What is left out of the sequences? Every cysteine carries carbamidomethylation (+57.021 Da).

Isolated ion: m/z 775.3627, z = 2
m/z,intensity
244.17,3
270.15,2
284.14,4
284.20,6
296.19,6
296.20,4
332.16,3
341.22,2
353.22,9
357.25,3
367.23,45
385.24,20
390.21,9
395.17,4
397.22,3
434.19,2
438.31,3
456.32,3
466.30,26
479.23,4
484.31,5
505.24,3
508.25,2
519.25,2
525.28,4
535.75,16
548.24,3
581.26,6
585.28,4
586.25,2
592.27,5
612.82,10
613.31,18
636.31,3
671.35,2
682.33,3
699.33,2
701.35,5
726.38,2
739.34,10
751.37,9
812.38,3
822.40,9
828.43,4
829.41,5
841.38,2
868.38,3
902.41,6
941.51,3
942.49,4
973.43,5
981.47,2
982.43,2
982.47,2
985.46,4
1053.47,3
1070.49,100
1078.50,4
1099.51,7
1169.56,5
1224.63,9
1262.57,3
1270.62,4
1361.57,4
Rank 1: STVYNYAGLFGDDK
ID confidence: probable
Chemical formula: C70H100N16O24
Calculated mass: 1548.7096 Da
Precursor error: +0.8 ppm
Matched intensity: 9%
Cleavages seen: 7 of 13
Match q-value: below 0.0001
Protein: Aminopeptidase 1 (ape1, Q9USX1)
Organism: Schizosaccharomyces pombe
Measured neutral mass: 1548.711 Da
Marked peaks: {"b3-H2O": 270.15, "y4": 434.19, "b5-NH3": 548.24, "y5": 581.26, "y7": 751.37, "y8": 822.40, "y9": 985.46, "y10": 1099.51, "y11": 1262.57}

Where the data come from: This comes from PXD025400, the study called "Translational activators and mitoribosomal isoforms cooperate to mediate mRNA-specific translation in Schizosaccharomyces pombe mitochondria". Organism(s): Schizosaccharomyces pombe 927. Experimental condition: material: mitochondria; extract: anti-cMyc immunoprecipitate. Proteins were cut into peptides with trypsin. What were the spectra measured on? timsTOF Pro.